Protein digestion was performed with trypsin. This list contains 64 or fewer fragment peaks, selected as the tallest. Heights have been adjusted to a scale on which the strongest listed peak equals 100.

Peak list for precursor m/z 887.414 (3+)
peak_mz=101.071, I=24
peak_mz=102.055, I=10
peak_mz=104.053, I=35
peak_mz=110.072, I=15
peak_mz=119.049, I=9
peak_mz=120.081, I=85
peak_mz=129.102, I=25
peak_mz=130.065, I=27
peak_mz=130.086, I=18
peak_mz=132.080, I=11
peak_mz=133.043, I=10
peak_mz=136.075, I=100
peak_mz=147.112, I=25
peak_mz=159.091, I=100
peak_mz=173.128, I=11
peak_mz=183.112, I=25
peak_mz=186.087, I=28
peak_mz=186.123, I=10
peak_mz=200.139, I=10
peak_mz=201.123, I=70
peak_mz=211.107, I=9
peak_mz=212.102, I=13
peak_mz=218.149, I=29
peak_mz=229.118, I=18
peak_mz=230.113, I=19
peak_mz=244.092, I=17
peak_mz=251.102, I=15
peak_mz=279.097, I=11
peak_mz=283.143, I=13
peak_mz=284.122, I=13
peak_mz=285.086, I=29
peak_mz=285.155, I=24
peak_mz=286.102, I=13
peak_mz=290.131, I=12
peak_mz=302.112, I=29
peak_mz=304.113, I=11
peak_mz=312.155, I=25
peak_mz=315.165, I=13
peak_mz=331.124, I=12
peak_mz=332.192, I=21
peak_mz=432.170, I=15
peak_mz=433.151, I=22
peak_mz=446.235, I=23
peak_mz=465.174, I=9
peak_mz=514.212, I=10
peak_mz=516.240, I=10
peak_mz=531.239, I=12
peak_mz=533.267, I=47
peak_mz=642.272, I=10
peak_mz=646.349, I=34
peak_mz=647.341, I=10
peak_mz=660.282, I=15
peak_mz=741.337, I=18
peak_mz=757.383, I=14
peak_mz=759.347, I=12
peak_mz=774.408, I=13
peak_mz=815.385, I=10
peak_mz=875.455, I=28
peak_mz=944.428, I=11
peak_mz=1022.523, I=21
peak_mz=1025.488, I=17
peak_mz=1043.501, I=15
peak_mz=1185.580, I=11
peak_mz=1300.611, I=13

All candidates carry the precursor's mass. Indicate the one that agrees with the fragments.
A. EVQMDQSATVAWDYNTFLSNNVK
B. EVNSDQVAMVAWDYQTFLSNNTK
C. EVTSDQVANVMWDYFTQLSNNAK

Answer: C, EVTSDQVANVMWDYFTQLSNNAK.

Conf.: 0.99
Fragment matches:
m/z 147.112: y1
m/z 218.149: y2
m/z 332.192: y3
m/z 446.235: y4
m/z 533.267: y5
m/z 646.349: y6
m/z 774.408: y7
m/z 875.455: y8
m/z 1022.523: y9
m/z 1185.580: y10
m/z 1300.611: y11
m/z 229.118: b2
m/z 660.282: b6
m/z 759.347: b7
m/z 944.428: b9
m/z 1043.501: b10
m/z 129.102: y1-H2O
m/z 130.086: y1-NH3
m/z 200.139: y2-H2O
m/z 315.165: y3-NH3
m/z 516.240: y5-NH3
m/z 757.383: y7-NH3
m/z 211.107: b2-H2O
m/z 312.155: b3-H2O
m/z 514.212: b5-H2O
m/z 642.272: b6-H2O
m/z 741.337: b7-H2O
m/z 1025.488: b10-H2O
m/z 102.055: a1
m/z 201.123: a2
m/z 186.087: internal AN
m/z 212.102: internal TQ-H2O
m/z 230.113: internal TQ
m/z 244.092: internal DQ
m/z 251.102: internal DY-CO
m/z 279.097: internal DY
m/z 285.155: internal VAN
m/z 286.102: internal TSD-H2O
m/z 302.112: internal WD
m/z 304.113: internal TSD
m/z 331.124: internal SDQ
m/z 432.170: internal TSDQ
m/z 433.151: internal MWD
m/z 465.174: internal WDY
m/z 531.239: internal NVMW
m/z 101.071: imm(Q)
m/z 104.053: imm(M)
m/z 120.081: imm(F)
m/z 136.075: imm(Y)
m/z 159.091: imm(W)